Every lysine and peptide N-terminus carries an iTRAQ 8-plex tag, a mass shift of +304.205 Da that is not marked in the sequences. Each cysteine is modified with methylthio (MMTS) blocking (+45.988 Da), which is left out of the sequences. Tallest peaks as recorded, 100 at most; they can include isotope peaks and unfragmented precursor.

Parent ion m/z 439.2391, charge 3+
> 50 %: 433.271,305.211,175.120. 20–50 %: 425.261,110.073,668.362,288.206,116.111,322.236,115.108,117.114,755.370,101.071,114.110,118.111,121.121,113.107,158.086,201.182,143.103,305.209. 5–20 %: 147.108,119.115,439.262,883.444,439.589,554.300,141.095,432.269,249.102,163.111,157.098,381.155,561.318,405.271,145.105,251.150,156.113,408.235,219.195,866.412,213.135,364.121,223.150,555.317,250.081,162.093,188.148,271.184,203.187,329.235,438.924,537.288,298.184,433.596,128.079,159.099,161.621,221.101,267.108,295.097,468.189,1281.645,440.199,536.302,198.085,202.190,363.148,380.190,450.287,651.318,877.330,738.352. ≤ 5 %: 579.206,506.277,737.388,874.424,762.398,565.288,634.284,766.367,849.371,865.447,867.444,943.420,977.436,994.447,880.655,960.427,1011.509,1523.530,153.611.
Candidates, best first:
* QQSNEHLR [99%]
Calculated mass: 1314.6947 Da
Bond coverage: 6 of 7
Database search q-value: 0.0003
From protein: Alpha-actinin-4 (ACTN4, O43707)
Taxon: Homo sapiens
Precursor neutral mass: 1314.695 Da
Order not fixed by the main ion series: S3-N4
Labelled peaks:
y1 175.120
y2 288.206
y3 425.261
y3^2 213.135
y4 554.300
y6 755.370
y7 883.444
b1 433.271
b4 762.398
y3-NH3 408.235
y4-H2O 536.302
y4-NH3 537.288
y5-NH3 651.318
y6-NH3 738.352
y7-NH3 866.412
b5-NH3 874.424
a1 405.271
int. EHL 380.190
Imm-Q 101.071
Imm-H 110.073
tag ion 305.211
tag reporter 113.107
tag reporter 114.110
tag reporter 115.108
tag reporter 116.111
tag reporter 117.114
tag reporter 118.111
tag reporter 119.115
tag reporter 121.121

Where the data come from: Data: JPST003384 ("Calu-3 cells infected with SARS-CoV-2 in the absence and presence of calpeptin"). Source species: Homo sapiens. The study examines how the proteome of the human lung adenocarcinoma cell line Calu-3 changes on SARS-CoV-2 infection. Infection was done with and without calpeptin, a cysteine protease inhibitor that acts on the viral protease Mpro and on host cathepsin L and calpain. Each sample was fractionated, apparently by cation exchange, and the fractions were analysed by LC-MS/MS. Sample details: strain: Calu-3; material: cells. Enzymatic digestion was performed using trypsin. The experiment used TripleTOF 5600 as its mass spectrometer.